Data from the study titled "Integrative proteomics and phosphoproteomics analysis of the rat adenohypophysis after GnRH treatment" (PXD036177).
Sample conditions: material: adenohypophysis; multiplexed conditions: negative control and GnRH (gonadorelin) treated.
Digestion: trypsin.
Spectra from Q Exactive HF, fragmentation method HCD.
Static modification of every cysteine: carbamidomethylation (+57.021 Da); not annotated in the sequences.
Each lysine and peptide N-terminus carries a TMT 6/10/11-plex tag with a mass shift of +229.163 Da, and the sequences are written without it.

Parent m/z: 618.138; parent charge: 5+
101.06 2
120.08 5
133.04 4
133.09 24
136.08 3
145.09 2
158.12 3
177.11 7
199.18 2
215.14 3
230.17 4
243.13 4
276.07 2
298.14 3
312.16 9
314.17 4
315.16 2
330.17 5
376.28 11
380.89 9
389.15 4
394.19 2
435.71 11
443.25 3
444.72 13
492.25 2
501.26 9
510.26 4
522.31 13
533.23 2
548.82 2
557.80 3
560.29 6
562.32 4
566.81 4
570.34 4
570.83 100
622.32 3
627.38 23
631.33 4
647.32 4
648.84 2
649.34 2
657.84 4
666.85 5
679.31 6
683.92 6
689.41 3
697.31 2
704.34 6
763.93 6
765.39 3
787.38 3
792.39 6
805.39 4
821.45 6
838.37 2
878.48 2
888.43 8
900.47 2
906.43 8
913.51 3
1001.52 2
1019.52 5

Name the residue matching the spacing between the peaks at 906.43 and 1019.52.
Delta = 113.09; match: leucine or isoleucine (L/I) (residue mass 113.08).

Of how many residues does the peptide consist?
25 residues.

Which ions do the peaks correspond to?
[(376.28, "y(1)"), (689.41, "y(4)"), (522.31, "y(7)++"), (570.83, "y(8)++"), (380.89, "y(8)+++"), (627.38, "y(9)++"), (683.92, "y(10)++"), (763.93, "y(11)++"), (821.45, "y(12)++"), (913.51, "y(14)++"), (560.29, "b(4)"), (647.32, "b(5)"), (704.34, "b(6)"), (805.39, "b(7)"), (906.43, "b(8)"), (1019.52, "b(9)"), (562.32, "y(8)-NH3++"), (787.38, "b(7)-H2O"), (888.43, "b(8)-H2O"), (1001.52, "b(9)-H2O"), (215.14, "internal TL"), (243.13, "internal LE"), (276.07, "internal DC"), (314.17, "internal LEA"), (389.15, "internal LDC"), (133.04, "Imm-C(cam)"), (230.17, "tag ion")]

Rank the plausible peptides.
DGSASGTTLLEALDCILPPTRPTDK
Reliability: 0.99

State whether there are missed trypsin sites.
Missed sites: 0.